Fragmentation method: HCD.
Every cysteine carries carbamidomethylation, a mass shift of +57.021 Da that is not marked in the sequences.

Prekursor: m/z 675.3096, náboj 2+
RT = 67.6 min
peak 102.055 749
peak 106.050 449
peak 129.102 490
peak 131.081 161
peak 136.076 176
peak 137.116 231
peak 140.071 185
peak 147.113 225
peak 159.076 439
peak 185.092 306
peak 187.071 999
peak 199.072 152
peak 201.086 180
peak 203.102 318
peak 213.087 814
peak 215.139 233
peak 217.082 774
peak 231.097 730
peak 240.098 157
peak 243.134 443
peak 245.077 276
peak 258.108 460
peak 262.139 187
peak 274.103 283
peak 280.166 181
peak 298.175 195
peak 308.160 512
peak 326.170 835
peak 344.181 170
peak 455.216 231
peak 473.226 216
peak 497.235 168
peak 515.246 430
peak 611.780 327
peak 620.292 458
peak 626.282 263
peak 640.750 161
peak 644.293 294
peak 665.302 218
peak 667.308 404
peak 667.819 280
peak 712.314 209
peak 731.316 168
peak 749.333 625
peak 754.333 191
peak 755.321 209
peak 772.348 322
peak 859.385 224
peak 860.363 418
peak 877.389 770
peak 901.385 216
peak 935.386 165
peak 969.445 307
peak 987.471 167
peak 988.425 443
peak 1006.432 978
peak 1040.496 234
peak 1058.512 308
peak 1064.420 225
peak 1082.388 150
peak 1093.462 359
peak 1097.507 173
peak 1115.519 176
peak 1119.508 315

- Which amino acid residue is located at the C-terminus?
  S (serine).

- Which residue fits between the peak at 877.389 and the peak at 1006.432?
  Here the gap is 129.043, a match for glutamate (E) with its residue mass of 129.043.

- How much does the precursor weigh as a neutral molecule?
  1348.605 Da, where the mass equals 2 times (m/z − 1.00728).

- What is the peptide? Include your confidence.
  * ETIEQEKQ[Deamidated]AGES (prob. 99%)

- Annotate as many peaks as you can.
  internal GE (187.071); y9 (1006.432); b3-H2O (326.170); b2-H2O (213.087); y2-H2O (217.082); y8 (877.389); a1 (102.055); b2 (231.097); y7 (749.333); internal EQ (258.108); y6 (620.292); y1 (106.050); y9-H2O (988.425); internal IE (243.134); internal GE-CO (159.076); internal EQEK (515.246); y8-NH3 (860.363); a2 (203.102); y10 (1119.508); b9 (1058.512); b8-H2O (969.445); y3-H2O (274.103); b9-H2O (1040.496); internal TI (215.139); b4-H2O (455.216); y8-H2O (859.385); b4 (473.226); b6-H2O (712.314); internal Q[Deamidated]A (201.086); b10 (1115.519); b10-H2O (1097.507); b3 (344.181); y7-H2O (731.316); b8 (987.471); internal EQ-H2O (240.098)

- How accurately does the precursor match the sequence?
  theoretical_mz=675.3070; error=+3.9 ppm.

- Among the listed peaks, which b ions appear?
  b2, b3, b4, b8, b9 and b10.

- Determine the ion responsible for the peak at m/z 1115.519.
  m/z 1115.519 corresponds to b10, i.e. the first 10 residues (ETIEQEKQAG), charge 1+.

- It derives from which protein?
  Thymosin beta-4 (TMSB4X, P62328), residues 33 to 44.